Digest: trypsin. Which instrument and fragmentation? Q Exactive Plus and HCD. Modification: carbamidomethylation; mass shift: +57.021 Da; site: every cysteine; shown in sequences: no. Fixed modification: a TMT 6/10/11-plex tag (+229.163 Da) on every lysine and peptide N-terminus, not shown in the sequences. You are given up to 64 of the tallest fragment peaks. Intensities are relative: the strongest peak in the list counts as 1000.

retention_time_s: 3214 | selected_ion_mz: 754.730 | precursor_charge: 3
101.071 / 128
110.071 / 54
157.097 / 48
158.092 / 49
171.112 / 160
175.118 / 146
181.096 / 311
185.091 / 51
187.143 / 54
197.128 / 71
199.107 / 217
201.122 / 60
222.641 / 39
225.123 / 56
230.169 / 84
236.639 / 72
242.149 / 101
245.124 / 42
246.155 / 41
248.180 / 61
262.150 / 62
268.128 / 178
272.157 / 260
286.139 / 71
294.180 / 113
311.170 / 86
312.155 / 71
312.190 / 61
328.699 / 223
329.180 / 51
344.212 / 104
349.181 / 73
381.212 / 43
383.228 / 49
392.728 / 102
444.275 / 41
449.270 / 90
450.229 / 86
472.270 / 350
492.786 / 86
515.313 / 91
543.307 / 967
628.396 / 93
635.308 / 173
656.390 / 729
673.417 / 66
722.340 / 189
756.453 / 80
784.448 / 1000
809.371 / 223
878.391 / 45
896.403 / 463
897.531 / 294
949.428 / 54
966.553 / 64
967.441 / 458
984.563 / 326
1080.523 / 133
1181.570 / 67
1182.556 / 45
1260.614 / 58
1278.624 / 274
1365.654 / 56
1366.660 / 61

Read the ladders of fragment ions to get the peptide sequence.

Precursor neutral mass is 2261.168 Da (m/z 754.730, charge state 3+).

For the y series, read from the C-terminus and start from water plus a proton (19.018):
y1 175.118: +156.100 = R
y2 262.150: +87.032 = S
y3 349.181: +87.031 = S
y4 450.229: +101.048 = T
y6 635.308: +185.079 = perhaps A + N, or G + Q (order unknown)
y7 722.340: +87.032 = S
y8 809.371: +87.031 = S
y9 896.403: +87.032 = S
y10 967.441: +71.038 = A
y11 1080.523: +113.082 = L/I
y12 1181.570: +101.047 = T
y13 1278.624: +97.054 = P
y14 1365.654: +87.030 = S
Step from the final y ion to the whole peptide (MH+): 896.52 = an open gap

The b ions, taken from the N-terminus, build up from a proton (1.007):
b1 344.212: +343.205 = N with the terminal +229.16
b2 472.270: +128.058 = Q
b3 543.307: +71.037 = A
b4 656.390: +113.083 = L/I
b5 784.448: +128.058 = Q
b6 897.531: +113.083 = L/I
b7 984.563: +87.032 = S

What the steps support is NQALQLSPTLASSS(185.079 Da)TSSR; they leave the rest open. I and L are not distinguished.

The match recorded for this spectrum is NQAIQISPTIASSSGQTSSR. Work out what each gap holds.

185.079 Da is GQ, whose residues add up to 185.080.
Whole peptide: calculated 2261.181 Da, measured 2261.168.

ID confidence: firm, 99%
Fragment annotation: imm(Q) at 101.071, internal SP-CO at 157.097, y1-NH3 at 158.092, internal PT-CO at 171.112, y1 at 175.118, internal PT-H2O at 181.096, internal SP at 185.091, internal PT at 199.107, internal IS at 201.122, tag ion at 230.169, internal IQ at 242.149, y2-NH3 at 245.124, y2 at 262.150, internal SPT-H2O at 268.128, internal IAS at 272.157, internal SPT at 286.139, internal PTI-H2O at 294.180, internal QIS-H2O at 311.170, internal PTI at 312.190, internal QIS at 329.180, b1 at 344.212, y3 at 349.181, internal PTIA at 383.228, a2 at 444.275, y4 at 450.229, b2 at 472.270, a3 at 515.313, b3 at 543.307, a4 at 628.396, y6 at 635.308, b4 at 656.390, y7 at 722.340, a5 at 756.453, b5 at 784.448, y8 at 809.371, y9-H2O at 878.391, y9 at 896.403, b6 at 897.531, y10-H2O at 949.428, b7-H2O at 966.553, y10 at 967.441, b7 at 984.563, y11 at 1080.523, y12 at 1181.570, y13-H2O at 1260.614, y13 at 1278.624, y14 at 1365.654, y14 iso1 at 1366.660